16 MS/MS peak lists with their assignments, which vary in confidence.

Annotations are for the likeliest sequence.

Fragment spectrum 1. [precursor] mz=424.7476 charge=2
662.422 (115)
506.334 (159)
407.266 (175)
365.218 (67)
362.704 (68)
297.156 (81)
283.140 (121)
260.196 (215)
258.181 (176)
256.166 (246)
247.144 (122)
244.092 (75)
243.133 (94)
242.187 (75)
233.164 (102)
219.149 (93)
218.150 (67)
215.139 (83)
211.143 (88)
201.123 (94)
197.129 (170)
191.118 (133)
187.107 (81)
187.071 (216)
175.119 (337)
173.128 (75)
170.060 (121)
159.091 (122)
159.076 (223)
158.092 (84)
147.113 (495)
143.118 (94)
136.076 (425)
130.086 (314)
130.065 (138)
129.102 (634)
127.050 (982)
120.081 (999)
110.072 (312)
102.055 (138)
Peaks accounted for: no assignments
Candidate: unassigned

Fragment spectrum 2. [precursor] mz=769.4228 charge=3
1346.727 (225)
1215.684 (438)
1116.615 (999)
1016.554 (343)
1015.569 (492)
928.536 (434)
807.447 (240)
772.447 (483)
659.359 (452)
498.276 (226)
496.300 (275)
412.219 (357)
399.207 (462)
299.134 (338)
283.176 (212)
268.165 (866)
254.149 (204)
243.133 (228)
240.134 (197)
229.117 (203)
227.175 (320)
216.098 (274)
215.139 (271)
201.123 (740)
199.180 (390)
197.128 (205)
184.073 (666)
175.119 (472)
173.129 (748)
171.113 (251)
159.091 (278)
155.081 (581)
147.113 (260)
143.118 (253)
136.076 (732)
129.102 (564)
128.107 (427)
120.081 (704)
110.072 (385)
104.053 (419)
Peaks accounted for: {"175.119": "y1", "496.300": "y4", "659.359": "y5", "772.447": "y6", "928.536": "y8", "1015.569": "y9", "1116.615": "y10", "1215.684": "y11", "1346.727": "y12", "807.447": "y15²⁺", "201.123": "b2", "240.134": "b3-H2O", "173.129": "a2", "143.118": "internal-GL-CO", "155.081": "internal-PG", "171.113": "internal-GL", "197.128": "internal-TL-H2O", "215.139": "internal-TL", "216.098": "internal-TGG", "268.165": "internal-PGL", "399.207": "internal-PGLM", "498.276": "internal-PGLMV", "104.053": "Imm-M", "110.072": "Imm-H", "136.076": "Imm-Y"}
Candidate: VTGGTLYPGLMVTSGVIYHALR at M+1 (secure)

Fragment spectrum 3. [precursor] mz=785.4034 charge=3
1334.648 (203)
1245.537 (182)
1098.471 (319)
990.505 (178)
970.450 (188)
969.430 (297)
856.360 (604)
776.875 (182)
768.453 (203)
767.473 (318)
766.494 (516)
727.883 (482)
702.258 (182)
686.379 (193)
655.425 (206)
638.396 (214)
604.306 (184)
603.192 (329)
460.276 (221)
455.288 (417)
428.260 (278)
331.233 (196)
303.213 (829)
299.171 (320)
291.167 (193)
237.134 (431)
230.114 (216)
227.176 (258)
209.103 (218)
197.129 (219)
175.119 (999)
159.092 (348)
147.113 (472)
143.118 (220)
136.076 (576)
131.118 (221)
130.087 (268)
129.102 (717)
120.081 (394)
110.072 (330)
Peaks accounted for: {"175.119": "y1", "303.213": "y2", "856.360": "y6", "969.430": "y7", "1098.471": "y8", "1245.537": "y9", "428.260": "b4", "638.396": "b6", "766.494": "b7", "120.081": "Imm-F", "136.076": "Imm-Y"}
Candidate: GTLRPLKPSSAFELYC(+57.02)DDKR at M+1 (probable)

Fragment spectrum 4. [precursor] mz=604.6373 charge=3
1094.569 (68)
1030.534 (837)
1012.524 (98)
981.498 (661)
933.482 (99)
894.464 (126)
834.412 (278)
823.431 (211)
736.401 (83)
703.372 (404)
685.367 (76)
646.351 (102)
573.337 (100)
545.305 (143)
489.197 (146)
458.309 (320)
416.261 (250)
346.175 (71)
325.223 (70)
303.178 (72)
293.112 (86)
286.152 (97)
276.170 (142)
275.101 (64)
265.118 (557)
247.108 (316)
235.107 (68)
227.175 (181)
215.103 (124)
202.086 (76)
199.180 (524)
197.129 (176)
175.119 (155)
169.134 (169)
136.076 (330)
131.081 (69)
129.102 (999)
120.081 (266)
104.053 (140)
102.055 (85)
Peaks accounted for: {"303.178": "y2", "416.261": "y3", "545.305": "y4", "646.351": "y5", "703.372": "y6", "834.412": "y7", "933.482": "y8", "1030.534": "y9", "293.112": "b2", "286.152": "y2-NH3", "685.367": "y6-H2O", "1012.524": "y9-H2O", "275.101": "b2-H2O", "489.197": "b4-H2O", "102.055": "a1", "265.118": "a2", "169.134": "internal-PV-CO", "197.129": "internal-PV", "215.103": "internal-VD", "276.170": "internal-FK", "325.223": "internal-KPV", "104.053": "Imm-M", "120.081": "Imm-F", "136.076": "Imm-Y"}
Candidate: EYVDFKPVMGTELNR(+14.02) (uncertain) / EYVDFKPVMGTE(+14.02)LNR (outside chance)
The peaks do not settle the modification site.

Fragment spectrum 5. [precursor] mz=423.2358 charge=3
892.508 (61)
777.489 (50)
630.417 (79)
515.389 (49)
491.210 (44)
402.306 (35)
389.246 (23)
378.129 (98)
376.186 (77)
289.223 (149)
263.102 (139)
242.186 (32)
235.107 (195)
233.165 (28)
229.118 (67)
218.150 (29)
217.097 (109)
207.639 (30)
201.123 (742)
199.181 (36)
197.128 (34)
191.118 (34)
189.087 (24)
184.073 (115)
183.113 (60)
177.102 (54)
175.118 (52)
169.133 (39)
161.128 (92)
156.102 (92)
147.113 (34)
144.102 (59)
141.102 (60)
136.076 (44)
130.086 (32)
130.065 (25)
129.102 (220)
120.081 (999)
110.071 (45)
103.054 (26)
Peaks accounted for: {"147.113": "y1", "289.223": "y2", "402.306": "y3", "515.389": "y4", "630.417": "y5", "777.489": "y6", "389.246": "y6²⁺", "892.508": "y7", "229.118": "b2", "376.186": "b3", "491.210": "b4", "129.102": "y1-H2O", "130.086": "y1-NH3", "201.123": "a2", "235.107": "internal-FD-CO", "263.102": "internal-FD", "378.129": "internal-DFD", "120.081": "Imm-F"}
Candidate: DIFDFDLIK(+14.02)K (probable)

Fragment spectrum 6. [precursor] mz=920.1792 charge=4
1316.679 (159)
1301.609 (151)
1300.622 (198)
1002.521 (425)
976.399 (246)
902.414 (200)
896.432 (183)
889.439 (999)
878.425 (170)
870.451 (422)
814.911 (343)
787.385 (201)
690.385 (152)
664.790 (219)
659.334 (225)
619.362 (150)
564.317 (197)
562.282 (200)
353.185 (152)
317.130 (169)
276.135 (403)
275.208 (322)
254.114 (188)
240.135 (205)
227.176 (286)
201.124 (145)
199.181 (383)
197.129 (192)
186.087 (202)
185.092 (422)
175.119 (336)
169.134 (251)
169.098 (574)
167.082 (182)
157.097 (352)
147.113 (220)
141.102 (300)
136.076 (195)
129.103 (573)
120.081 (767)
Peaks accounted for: {"147.113": "y1", "275.208": "y2", "562.282": "y5", "690.385": "y6", "227.176": "b2", "129.103": "y1-H2O", "814.911": "y16-H3PO4²⁺", "199.181": "a2", "240.135": "internal-PAA", "317.130": "internal-VC(+57.02)G", "120.081": "Imm-F"}
Candidate: LIFQVC(+57.02)GVSSPSPSSESSTPAATSDDVS(+79.97)IKGDDKK at M+1 (outside chance) / LIFQVC(+57.02)GVSSPSPSSESSTPAATS(+79.97)DDVSIKGDDKK at M+1 (outside chance) / LIFQVC(+57.02)GVSS(+79.97)PSPSSESSTPAATSDDVSIKGDDKK at M+1 (outside chance) / LIFQVC(+57.02)GVSSPSPSSESSTPAAT(+79.97)SDDVSIKGDDKK at M+1 (outside chance)
The peaks do not settle the modification site.

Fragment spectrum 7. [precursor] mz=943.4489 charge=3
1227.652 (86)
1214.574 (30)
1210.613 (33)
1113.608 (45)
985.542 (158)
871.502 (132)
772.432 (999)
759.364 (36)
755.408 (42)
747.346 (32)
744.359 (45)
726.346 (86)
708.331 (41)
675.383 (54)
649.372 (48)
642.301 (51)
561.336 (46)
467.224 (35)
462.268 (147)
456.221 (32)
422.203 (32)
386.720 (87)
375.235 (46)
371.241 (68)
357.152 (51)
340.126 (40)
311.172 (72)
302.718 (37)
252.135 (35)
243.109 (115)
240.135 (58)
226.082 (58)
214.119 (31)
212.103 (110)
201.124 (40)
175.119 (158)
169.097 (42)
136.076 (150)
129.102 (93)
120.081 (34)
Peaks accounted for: {"175.119": "y1", "375.235": "y3", "462.268": "y4", "561.336": "y5", "675.383": "y6", "772.432": "y7", "386.720": "y7²⁺", "871.502": "y8", "985.542": "y9", "1113.608": "y10", "1227.652": "y11", "201.124": "b2", "755.408": "y7-NH3", "1210.613": "y11-NH3", "240.135": "b3-H2O", "744.359": "b9-H3PO4", "212.103": "internal-PN", "214.119": "internal-VN", "243.109": "internal-NQ", "252.135": "internal-PPG", "311.172": "internal-NVP", "357.152": "internal-NQN", "456.221": "internal-VNQN", "136.076": "Imm-Y"}
Candidate: ISGTGSGTT(+79.97)PPGSTYGVNQNVPNVSSLR at M+1 (uncertain) / ISGTGSGT(+79.97)TPPGSTYGVNQNVPNVSSLR at M+1 (outside chance) / ISGTGSGTTPPGS(+79.97)TYGVNQNVPNVSSLR at M+1 (outside chance) / ISGTGS(+79.97)GTTPPGSTYGVNQNVPNVSSLR at M+1 (outside chance)
The peaks do not settle the modification site.

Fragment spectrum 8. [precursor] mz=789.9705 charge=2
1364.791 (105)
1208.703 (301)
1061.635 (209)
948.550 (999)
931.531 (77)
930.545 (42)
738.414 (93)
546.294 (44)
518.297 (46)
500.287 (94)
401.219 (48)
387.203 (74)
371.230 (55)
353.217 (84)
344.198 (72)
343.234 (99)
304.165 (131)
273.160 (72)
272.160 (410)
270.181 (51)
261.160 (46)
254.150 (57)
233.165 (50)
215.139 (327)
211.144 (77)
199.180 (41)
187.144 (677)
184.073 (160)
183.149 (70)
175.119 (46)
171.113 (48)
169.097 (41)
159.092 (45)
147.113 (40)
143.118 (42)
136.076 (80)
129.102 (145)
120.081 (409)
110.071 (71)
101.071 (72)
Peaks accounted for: no assignments
Candidate: no confident match

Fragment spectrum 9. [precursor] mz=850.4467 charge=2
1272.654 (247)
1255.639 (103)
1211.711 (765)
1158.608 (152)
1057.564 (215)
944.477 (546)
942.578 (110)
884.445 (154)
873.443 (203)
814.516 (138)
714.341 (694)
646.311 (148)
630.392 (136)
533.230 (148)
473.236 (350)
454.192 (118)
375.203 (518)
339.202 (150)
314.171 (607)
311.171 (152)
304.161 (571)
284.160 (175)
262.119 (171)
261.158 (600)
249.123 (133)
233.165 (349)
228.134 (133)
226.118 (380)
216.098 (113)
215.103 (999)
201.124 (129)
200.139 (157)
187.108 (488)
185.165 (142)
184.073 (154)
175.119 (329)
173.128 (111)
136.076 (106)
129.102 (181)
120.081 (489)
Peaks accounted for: {"175.119": "y1", "304.161": "y2", "533.230": "y4", "646.311": "y5", "873.443": "y7", "944.477": "y8", "1057.564": "y9", "1158.608": "y10", "1272.654": "y11", "215.103": "b2", "314.171": "b3", "1255.639": "y11-NH3", "187.108": "a2", "200.139": "internal-IN-CO", "216.098": "internal-NT", "228.134": "internal-IN"}
Candidate: DVVINTIANLINDER at M+1 (favoured) / DVVIN(+0.98)TIANLINDER (outside chance)
The 1 Da shift has two readings: isotope or deamidation.

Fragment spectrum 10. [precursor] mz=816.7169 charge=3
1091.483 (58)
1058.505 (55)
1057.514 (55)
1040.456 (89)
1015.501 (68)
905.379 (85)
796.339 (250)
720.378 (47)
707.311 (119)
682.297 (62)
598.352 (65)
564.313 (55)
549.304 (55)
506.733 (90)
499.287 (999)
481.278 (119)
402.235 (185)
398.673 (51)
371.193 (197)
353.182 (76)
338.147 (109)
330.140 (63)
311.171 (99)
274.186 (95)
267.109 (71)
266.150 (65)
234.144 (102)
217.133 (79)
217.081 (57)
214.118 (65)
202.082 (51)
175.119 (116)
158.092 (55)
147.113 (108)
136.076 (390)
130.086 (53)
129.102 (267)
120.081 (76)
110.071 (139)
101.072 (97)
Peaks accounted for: {"147.113": "y1", "234.144": "y2", "402.235": "y4", "499.287": "y5", "598.352": "y6", "1057.514": "y10", "214.118": "b2", "682.297": "b6", "796.339": "b7", "398.673": "b7²⁺", "1040.456": "b9", "129.102": "y1-H2O", "130.086": "y1-NH3", "481.278": "y5-H2O", "217.081": "internal-SE", "266.150": "internal-PPA", "267.109": "internal-HE", "311.171": "internal-NVP", "338.147": "internal-AHE", "353.182": "internal-PPAS", "110.071": "Imm-H", "120.081": "Imm-F", "136.076": "Imm-Y"}
Candidate: VNMAHENPFYNASEENVPPASK at M+3 (probable)

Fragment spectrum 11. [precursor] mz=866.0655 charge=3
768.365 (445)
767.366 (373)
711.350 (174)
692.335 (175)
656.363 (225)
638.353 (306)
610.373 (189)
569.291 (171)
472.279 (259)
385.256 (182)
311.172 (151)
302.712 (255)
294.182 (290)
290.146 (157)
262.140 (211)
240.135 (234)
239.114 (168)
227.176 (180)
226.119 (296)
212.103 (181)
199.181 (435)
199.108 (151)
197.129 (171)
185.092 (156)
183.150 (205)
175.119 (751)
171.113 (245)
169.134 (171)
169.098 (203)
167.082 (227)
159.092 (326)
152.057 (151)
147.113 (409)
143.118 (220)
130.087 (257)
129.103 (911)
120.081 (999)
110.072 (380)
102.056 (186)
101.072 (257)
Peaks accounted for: {"147.113": "y1", "262.140": "y2", "472.279": "y4", "239.114": "b2", "711.350": "b8", "768.365": "b9", "692.335": "b15²⁺", "129.103": "y1-H2O", "130.087": "y1-NH3", "638.353": "y6-H3PO4", "101.072": "Imm-Q", "110.072": "Imm-H", "120.081": "Imm-F"}
Candidate: HTSAASGVGVFTPNGSNFQPS(+79.97)PIDK at M+1 (uncertain) / HTSAASGVGVFT(+79.97)PNGSNFQPSPIDK at M+1 (outside chance) / HTSAASGVGVFTPNGS(+79.97)NFQPSPIDK at M+1 (outside chance) / HTSAASGVGVFTPN(+0.98)GS(+79.97)NFQPSPIDK (outside chance)

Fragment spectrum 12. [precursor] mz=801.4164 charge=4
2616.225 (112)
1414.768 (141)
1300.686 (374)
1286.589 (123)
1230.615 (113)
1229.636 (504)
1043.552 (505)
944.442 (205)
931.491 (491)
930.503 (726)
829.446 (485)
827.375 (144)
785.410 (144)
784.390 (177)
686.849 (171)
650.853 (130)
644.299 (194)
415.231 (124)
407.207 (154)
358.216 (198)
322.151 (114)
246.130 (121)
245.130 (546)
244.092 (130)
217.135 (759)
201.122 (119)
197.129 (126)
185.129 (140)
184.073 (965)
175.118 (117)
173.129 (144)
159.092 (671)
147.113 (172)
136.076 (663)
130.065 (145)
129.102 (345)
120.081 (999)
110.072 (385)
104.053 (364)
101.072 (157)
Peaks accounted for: {"147.113": "y1", "829.446": "y7", "415.231": "y7²⁺", "930.503": "y8", "1300.686": "y11", "650.853": "y11²⁺", "129.102": "y1-H2O", "244.092": "internal-ADG", "358.216": "internal-IML", "101.072": "Imm-Q", "104.053": "Imm-M", "110.072": "Imm-H", "120.081": "Imm-F", "159.092": "Imm-W"}
Candidate: GSPFFNHLGMVADGIMLLAWITVQSRPDK at M+2 (uncertain) / GSPFFN(+0.98)HLGMVADGIMLLAWITVQSRPDK at M+1 (outside chance)
The 1 Da shift has two readings: isotope or deamidation.

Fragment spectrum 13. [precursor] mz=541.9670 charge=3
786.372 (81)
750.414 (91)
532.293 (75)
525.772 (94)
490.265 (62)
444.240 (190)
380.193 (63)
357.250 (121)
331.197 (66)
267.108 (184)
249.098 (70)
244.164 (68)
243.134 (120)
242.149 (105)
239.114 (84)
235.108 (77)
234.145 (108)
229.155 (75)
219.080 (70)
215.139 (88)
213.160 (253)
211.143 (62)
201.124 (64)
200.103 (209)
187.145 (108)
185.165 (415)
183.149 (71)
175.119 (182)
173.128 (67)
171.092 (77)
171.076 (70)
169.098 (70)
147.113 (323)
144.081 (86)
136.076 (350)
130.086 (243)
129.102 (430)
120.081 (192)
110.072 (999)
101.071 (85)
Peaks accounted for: {"147.113": "y1", "267.108": "b2", "380.193": "b3", "750.414": "b7", "444.240": "b8²⁺", "525.772": "b9²⁺", "129.102": "y1-H2O", "130.086": "y1-NH3", "229.155": "y2-NH3", "249.098": "b2-H2O", "239.114": "a2", "173.128": "internal-LS-CO", "201.124": "internal-LS", "215.139": "internal-EI-CO", "243.134": "internal-EI", "101.071": "Imm-Q", "110.072": "Imm-H", "136.076": "Imm-Y"}
Candidate: HEILSGLHYVQTVK (probable)

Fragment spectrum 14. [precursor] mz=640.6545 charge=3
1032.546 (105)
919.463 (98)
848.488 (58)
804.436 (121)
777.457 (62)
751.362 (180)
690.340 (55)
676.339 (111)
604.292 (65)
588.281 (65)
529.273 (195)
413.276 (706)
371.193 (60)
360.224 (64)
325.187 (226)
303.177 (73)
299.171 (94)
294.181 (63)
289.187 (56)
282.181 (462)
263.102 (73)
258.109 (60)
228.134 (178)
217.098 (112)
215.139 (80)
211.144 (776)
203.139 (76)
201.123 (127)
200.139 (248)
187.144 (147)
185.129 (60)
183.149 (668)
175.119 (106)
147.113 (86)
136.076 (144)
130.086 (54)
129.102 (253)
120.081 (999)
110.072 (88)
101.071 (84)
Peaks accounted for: no assignments
Candidate: no confident match

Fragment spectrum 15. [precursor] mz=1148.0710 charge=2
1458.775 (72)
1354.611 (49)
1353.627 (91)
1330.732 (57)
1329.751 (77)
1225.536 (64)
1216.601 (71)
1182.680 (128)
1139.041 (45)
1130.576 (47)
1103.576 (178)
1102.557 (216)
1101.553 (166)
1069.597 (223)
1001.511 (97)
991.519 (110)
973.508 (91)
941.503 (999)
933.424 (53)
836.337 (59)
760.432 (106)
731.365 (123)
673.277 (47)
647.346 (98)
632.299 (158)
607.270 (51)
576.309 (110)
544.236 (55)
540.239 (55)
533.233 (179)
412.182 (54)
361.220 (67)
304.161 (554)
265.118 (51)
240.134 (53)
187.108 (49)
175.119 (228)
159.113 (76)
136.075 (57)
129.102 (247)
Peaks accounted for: {"175.119": "y1", "304.161": "y2", "533.233": "y5", "632.299": "y6", "731.365": "y7", "941.503": "y9", "1069.597": "y10", "1182.680": "y11", "1329.751": "y12", "1001.511": "y18²⁺", "607.270": "b5", "836.337": "b7", "1225.536": "b10", "1353.627": "b11", "265.118": "a2", "1139.041": "parent-NH3²⁺", "136.075": "Imm-Y"}
Candidate: YEKGENDEFLKPIVVGGDER at M+1 (secure)

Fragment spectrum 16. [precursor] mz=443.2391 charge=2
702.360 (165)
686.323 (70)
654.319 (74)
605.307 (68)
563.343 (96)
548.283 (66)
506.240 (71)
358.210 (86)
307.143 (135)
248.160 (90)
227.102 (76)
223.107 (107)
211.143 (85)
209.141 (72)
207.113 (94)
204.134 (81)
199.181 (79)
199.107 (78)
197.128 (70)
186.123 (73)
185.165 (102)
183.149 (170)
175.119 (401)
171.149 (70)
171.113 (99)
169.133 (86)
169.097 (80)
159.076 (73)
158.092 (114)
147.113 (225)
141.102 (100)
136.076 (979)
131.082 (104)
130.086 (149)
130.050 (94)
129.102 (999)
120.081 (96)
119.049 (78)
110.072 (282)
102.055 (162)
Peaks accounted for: {"147.113": "y1", "248.160": "y2", "563.343": "y5", "159.076": "b2", "129.102": "y1-H2O", "130.086": "y1-NH3", "131.082": "a2", "136.076": "Imm-Y"}
Candidate: ASYTTLTK at M+1 (favoured)

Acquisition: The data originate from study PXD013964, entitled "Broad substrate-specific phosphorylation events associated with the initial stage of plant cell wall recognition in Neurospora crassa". Sample origin: Neurospora crassa. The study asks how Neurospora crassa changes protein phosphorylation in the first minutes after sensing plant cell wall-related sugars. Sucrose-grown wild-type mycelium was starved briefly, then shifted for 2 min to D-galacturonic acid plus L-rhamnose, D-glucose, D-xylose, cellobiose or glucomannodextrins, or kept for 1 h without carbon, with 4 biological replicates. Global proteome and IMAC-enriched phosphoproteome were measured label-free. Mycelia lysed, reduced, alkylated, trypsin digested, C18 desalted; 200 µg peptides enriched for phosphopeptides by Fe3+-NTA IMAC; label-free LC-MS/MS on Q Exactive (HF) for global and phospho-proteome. Proteins were subjected to digestion with trypsin.